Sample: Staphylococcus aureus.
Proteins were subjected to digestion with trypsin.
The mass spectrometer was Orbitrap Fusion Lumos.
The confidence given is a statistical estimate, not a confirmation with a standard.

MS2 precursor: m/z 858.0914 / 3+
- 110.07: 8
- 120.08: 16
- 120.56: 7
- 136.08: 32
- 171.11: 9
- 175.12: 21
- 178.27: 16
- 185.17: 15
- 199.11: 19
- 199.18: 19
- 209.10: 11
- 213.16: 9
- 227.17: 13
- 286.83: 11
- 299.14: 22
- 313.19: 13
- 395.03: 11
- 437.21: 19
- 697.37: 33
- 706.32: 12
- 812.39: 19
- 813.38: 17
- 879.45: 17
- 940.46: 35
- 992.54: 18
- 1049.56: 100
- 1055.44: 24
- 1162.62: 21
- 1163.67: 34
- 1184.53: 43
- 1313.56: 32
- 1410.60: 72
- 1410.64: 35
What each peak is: y1 175.12, y3 437.21, y5 697.37, y6 812.39, y7 940.46, y9 1184.53, y10 1313.56, y11 1410.60, b2 227.17, b8 879.45, b9 992.54, b10 1049.56, a2 199.18, int GI 171.11, Imm-H 110.07, Imm-F 120.08
Top candidate: IIEITDHGIGIPEEDQDFIFDR (99%)
Calculated monoisotopic mass: 2571.2493 Da | Precursor error: +1.2 ppm | Bond coverage: 12 of 21 | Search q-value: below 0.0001 | Protein's organism: Staphylococcus aureus | Measured neutral mass: 2571.252 Da | Residues the ladder does not order: E3-G8, E14-D15, F18-I19, F20-D21